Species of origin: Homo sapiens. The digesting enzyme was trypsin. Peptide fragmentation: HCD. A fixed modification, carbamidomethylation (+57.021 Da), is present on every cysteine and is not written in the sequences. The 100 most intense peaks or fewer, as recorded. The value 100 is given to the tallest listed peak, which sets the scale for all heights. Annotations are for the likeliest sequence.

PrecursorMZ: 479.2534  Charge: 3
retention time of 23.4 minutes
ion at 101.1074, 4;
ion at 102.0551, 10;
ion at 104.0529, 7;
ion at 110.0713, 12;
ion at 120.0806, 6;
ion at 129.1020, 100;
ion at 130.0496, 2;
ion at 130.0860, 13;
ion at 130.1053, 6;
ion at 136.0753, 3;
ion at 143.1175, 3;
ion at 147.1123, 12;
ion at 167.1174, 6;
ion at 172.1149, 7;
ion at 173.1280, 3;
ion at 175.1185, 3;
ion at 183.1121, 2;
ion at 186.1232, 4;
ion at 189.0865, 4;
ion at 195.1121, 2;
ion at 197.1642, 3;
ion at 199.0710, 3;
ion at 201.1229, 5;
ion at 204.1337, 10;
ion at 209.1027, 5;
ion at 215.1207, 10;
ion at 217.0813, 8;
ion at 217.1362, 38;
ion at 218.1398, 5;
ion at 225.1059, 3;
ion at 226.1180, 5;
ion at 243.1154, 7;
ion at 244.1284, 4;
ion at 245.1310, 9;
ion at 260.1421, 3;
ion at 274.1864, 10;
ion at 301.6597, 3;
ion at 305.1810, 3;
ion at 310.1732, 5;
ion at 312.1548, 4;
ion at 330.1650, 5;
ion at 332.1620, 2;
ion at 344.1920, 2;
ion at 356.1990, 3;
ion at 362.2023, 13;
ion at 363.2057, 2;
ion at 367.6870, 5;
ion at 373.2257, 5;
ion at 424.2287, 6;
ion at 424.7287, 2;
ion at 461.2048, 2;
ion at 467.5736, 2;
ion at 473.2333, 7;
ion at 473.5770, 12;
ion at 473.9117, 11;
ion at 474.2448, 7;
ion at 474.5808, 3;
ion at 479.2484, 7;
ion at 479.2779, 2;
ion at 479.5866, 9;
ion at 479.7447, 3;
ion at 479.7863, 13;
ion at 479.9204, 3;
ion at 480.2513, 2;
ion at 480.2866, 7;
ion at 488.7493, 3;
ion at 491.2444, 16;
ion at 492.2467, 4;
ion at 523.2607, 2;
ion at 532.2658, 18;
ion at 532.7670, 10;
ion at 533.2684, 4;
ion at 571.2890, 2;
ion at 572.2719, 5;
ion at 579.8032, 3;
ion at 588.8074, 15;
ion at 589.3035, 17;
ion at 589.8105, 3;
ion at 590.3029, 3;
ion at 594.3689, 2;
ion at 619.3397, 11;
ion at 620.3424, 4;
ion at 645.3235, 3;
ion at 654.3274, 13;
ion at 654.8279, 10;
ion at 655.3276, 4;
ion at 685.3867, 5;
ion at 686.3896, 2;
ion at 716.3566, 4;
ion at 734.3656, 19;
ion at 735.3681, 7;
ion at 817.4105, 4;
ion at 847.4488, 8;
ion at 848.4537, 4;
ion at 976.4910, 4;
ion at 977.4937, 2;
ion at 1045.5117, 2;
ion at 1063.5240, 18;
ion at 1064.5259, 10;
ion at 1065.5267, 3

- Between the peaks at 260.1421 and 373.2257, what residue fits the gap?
  The step is 113.0836; leucine or isoleucine (L/I) has residue mass 113.0841 and matches it.

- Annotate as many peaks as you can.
  147.1123 -> y1 +K | 204.1337 -> y2 +G | 305.1810 -> y3 +T | 362.2023 -> y4 +G | 491.2444 -> y5 +E | 619.3397 -> y6 +K | 310.1732 -> y6++ | 734.3656 -> y7 +D | 367.6870 -> y7++ | 847.4488 -> y8 +I | 424.2287 -> y8++ | 976.4910 -> y9 +E | 488.7493 -> y9++ | 1063.5240 -> y10 +S | 532.2658 -> y10++ | 588.8074 -> y11++ +I | 654.3274 -> y12++ +M | 260.1421 -> b2 +KM | 373.2257 -> b3 +I | 589.3035 -> b5 +SE | 817.4105 -> b7 +ID | 645.3235 -> b12++ | 129.1020 -> y1-H2O | 130.0860 -> y1-NH3 | 186.1232 -> y2-H2O | 344.1920 -> y4-H2O | 473.2333 -> y5-H2O | 301.6597 -> y6-NH3++ | 716.3566 -> y7-H2O | 1045.5117 -> y10-H2O | 523.2607 -> y10-H2O++ | 579.8032 -> y11-H2O++ | 243.1154 -> b2-NH3 | 356.1990 -> b3-NH3 | 571.2890 -> b5-H2O | 572.2719 -> b5-NH3 | 101.1074 -> a1 | 473.5770 -> p-NH3+++ | 479.2484 -> p+++ | 173.1280 -> internal-IS-CO | 183.1121 -> internal-IS-H2O | 189.0865 -> internal-SE-CO | 199.0710 -> internal-SE-H2O | 201.1229 -> internal-IS | 217.0813 -> internal-SE | 217.1362 -> internal-MI-CO | 244.1284 -> internal-DK | 245.1310 -> internal-MI | 312.1548 -> internal-ISE-H2O | 330.1650 -> internal-ISE | 332.1620 -> internal-MIS | 461.2048 -> internal-MISE | 102.0551 -> E immonium | 104.0529 -> M immonium | 130.1053 -> y1-H2O isotope | 218.1398 -> internal-MI-CO isotope | 363.2057 -> y4 isotope | 424.7287 -> y8++ isotope | 473.9117 -> p-NH3+++ isotope | 474.2448 -> p-NH3+++ 2nd isotope | 474.5808 -> p-NH3+++ 3rd isotope | 479.5866 -> p+++ isotope | 479.9204 -> p+++ 2nd isotope | 480.2513 -> p+++ 3rd isotope | 492.2467 -> y5 isotope | 532.7670 -> y10++ isotope | 533.2684 -> y10++ 2nd isotope | 590.3029 -> b5 isotope | 620.3424 -> y6 isotope | 654.8279 -> y12++ isotope | 655.3276 -> y12++ 2nd isotope | 735.3681 -> y7 isotope | 848.4537 -> y8 isotope | 977.4937 -> y9 isotope | 1064.5259 -> y10 isotope | 1065.5267 -> y10 2nd isotope

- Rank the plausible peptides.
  {"KMISEIDKEGTGK": "99%"}

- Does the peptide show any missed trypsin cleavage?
  2; cleavage was missed after K1 and K8.

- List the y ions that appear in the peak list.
  y1, y2, y3, y4, y5, y6, y7, y8, y9, y10, y11 and y12.

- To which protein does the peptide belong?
  Centrin-2 (CETN2, P41208), residues 71 to 83.